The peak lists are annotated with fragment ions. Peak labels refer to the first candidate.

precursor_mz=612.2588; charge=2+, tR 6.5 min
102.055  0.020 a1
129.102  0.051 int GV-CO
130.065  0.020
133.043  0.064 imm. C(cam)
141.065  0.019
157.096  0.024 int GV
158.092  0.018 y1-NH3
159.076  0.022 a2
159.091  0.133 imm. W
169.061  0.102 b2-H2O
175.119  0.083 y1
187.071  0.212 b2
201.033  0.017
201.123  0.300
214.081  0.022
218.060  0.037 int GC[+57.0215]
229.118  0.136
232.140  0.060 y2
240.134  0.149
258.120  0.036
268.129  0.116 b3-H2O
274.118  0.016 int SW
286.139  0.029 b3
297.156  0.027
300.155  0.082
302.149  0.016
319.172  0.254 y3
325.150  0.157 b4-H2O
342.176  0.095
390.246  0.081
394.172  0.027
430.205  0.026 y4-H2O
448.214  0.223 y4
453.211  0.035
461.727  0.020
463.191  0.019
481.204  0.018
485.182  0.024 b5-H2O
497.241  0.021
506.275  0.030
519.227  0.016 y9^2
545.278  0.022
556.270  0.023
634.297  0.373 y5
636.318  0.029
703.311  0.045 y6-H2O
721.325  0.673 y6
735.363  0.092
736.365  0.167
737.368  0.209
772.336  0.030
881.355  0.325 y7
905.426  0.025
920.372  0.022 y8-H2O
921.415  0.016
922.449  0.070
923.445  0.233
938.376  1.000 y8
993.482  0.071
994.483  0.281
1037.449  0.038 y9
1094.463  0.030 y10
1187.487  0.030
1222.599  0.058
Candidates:
1. EGVGC[+57.0215]SWESGR: 99%
PTMs: carbamidomethylation on C5 | Chemical formula: C49H74N16O19S | Monoisotopic mass: 1222.5037 Da | Mass error: -0.5 ppm | Share of listed intensity explained: 62% | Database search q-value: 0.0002 | Stretches of unproven order: none

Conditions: Digestion protease: trypsin. The mass spectrometer was Orbitrap Fusion Lumos.